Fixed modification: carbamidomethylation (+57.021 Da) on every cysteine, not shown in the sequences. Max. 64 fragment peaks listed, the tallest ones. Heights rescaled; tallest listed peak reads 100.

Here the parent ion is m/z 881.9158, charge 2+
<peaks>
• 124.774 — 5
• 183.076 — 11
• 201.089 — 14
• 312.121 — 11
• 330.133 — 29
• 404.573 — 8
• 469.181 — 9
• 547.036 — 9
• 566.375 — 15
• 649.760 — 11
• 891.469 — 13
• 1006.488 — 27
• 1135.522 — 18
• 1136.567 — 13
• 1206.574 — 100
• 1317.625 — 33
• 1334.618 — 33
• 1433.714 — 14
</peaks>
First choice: EAEVQAEDEQAFLQR
Assignment confidence: near certain, 99%
Other candidates: none in contention
Chemical formula: C74H115N21O29
Calculated monoisotopic mass: 1761.8170 Da
Matched intensity: 81%
Bonds covered: 7 of 14
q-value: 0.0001
Neutral mass: 1761.817 Da
Peak identities: y7 = 891.469 | y8 = 1006.488 | y9 = 1135.522 | y10 = 1206.574 | y11 = 1334.618 | y12 = 1433.714 | b2 = 201.089 | b3 = 330.133 | y11-NH3 = 1317.625 | b2-H2O = 183.076 | b3-H2O = 312.121

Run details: The study's record names Spodoptera frugiperda and Trichoplusia ni. Experimental condition: strain: High Five; material: cells; extract: tryptic peptides, high pH reversed-phase prefractionated; method: MaxQuant Andromeda peak list, HCD FTMS. Proteins were digested with trypsin. These are deconvoluted peaks, so an ion of higher charge, the precursor included, can appear at its 1+ m/z.